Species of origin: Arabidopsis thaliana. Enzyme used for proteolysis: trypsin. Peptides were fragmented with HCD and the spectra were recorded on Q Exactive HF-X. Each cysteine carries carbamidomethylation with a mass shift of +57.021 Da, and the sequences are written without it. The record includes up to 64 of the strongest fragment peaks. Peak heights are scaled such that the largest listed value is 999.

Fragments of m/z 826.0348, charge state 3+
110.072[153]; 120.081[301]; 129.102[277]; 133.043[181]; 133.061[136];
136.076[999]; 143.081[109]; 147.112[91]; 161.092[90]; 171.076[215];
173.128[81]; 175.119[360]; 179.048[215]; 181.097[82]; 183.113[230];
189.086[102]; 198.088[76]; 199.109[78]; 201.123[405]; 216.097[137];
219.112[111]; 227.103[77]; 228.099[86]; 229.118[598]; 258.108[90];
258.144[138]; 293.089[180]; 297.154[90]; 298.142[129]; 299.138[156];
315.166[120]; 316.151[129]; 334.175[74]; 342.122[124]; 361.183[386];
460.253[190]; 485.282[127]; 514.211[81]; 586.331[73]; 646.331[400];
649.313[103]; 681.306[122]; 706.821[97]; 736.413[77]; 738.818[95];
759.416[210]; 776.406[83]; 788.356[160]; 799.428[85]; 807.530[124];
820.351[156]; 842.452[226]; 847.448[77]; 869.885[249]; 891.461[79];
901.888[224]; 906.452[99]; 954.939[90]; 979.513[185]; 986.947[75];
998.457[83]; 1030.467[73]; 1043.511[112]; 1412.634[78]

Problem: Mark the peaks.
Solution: y1 +R at 175.12; y3 +GE at 361.18; y3++ at 181.10; y4 +V at 460.25; y5 +W at 646.33; y6 +I at 759.42; y7 +M(ox) at 906.45; y8 +H at 1043.51; y11++ +CSA at 681.31; y12++ +D at 738.82; y13++ +Y at 820.35; y14++ +Y at 901.89; y16++ +GL at 986.95; y17++ +S at 1030.47; b2 +LD at 229.12; b3 +S at 316.15; y7-CH4SO at 842.45; y8-CH4SO at 979.51; y11-CH4SO++ at 649.31; y12-CH4SO at 1412.63; y12-CH4SO++ at 706.82; y13-CH4SO++ at 788.36; y14-CH4SO++ at 869.89; y16-CH4SO++ at 954.94; y17-CH4SO++ at 998.46; b3-H2O at 298.14; a2 at 201.12; int. ST-CO at 161.09; int. ST-H2O at 171.08; int. ST at 189.09; int. SGL at 258.14; int. GLY at 334.18; imm H at 110.07; imm C(cam) at 133.04; imm Y at 136.08

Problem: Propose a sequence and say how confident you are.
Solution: LDSTSGLYYDCSAHM(ox)IWVGER, probability 0.99

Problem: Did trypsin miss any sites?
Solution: The peptide contains none.

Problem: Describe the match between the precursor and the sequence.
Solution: The deviation from the calculated m/z of 826.0351 is -0.4 ppm.

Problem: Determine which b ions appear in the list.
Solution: b2 and b3.